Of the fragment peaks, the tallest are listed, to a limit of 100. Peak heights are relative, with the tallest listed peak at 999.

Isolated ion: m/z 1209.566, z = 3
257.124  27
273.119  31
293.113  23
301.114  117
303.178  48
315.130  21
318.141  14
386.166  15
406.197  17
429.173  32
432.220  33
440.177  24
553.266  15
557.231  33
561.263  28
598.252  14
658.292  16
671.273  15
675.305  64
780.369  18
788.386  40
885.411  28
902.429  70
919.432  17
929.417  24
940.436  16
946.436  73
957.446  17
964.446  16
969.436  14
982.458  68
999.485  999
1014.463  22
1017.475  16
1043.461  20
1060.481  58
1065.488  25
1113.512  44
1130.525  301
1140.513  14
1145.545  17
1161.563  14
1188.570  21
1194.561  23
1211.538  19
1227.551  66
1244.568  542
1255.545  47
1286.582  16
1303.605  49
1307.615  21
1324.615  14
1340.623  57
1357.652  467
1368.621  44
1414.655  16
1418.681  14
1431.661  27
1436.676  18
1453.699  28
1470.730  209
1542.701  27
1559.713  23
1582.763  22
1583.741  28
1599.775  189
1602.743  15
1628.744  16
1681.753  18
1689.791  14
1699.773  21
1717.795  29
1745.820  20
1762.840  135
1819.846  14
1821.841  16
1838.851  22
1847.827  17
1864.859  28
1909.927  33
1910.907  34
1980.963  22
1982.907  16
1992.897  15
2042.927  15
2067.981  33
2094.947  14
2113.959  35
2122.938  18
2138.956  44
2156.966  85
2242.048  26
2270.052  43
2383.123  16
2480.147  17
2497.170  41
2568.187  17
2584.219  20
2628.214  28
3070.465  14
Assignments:
999.485 y8+
1244.568 y10+
1357.652 y11+
1130.525 y9+
1470.730 y12+
1599.775 y13+
1762.840 y14+
301.114 b3+
2156.966 b18+
946.436 b8+
902.429 y7+
982.458 y8-NH3+
1227.551 y10-NH3+
675.305 y5+
1060.481 b9+
1340.623 y11-NH3+
1303.605 b11+
303.178 y2+
2138.956 b18-H2O+
2270.052 b19+
2497.170 b21+
788.386 y6+
432.220 y3+
557.231 b5+
2067.981 y17+
429.173 b4+
273.119 a3+
1717.795 b15+
1453.699 y12-NH3+
2628.214 b22+
1864.859 b16+
561.263 y4+
885.411 y7-NH3+
257.124 QQ internal
1542.701 b13-NH3+
1431.661 b12+
2242.048 a19+
929.417 b8-NH3+
293.113 YE internal
1559.713 b13+
1014.463 b17++
1980.963 y16+
1582.763 y13-NH3+
315.130 DAQ internal
1188.570 b10+
1699.773 b15-H2O+
1043.461 b9-NH3+
1745.820 y14-NH3+
780.369 b13++
2480.147 b21-NH3+
1847.827 b16-NH3+
406.197 YEI internal
1286.582 b11-NH3+
1628.744 b14-H2O+
2383.123 b20+
671.273 b6+
553.266 FYEI internal
1689.791 a15+
3070.465 y25+
Proposed peptides:
  (carb)-ADAQQNKFNKDQQSAFYEILNMPNLNEEQR [strong]
PTMs: carbamylation on the N-terminus; Explained intensity: 85%; Cleavages seen: 25 of 29; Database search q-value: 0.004; Order not fixed by the main ion series: A1-A3, K7-F8, Q29-R30

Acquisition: Taxonomy: Saccharomyces cerevisiae. The sample: material: cell lysate; extract: GFP-Trap immunoprecipitate. Proteins were proteolysed with trypsin. Instrument of acquisition: Q Exactive HF. Fragments with a clear isotope pattern were recalculated as singly charged ions.